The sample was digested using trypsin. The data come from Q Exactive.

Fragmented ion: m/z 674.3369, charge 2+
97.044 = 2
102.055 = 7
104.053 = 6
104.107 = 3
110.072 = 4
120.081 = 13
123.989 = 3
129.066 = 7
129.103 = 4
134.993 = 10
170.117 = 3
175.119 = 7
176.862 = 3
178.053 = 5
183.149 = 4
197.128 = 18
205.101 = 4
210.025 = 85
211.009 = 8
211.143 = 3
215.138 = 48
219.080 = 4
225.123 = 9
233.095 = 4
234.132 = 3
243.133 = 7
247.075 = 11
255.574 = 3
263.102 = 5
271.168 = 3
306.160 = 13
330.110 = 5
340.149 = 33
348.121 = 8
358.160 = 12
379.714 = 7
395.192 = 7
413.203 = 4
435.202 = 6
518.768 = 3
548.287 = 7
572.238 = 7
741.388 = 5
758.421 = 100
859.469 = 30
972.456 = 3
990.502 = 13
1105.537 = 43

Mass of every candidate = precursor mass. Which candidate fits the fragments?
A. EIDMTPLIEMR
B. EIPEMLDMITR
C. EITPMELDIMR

Chosen: A (EIDMTPLIEMR). Ion types: b and y; matched: 11 for A, 3 for B and 4 for C.

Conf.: firm, 99%
Annotated peaks:
- a1, 102.055
- immonium M, 104.053
- y1, 175.119
- int PL-CO, 183.149
- int MT-CO, 205.101
- int PL, 211.143
- a2, 215.138
- int DM-CO, 219.080
- b2-H2O, 225.123
- int MT, 233.095
- b2, 243.133
- int DM, 247.075
- y2, 306.160
- int DMT-H2O, 330.110
- b3-H2O, 340.149
- int DMT, 348.121
- b3, 358.160
- y6²⁺, 379.714
- y3, 435.202
- y4, 548.287
- b5-H2O, 572.238
- y6-NH3, 741.388
- y6, 758.421
- y7, 859.469
- y8, 990.502
- y9, 1105.537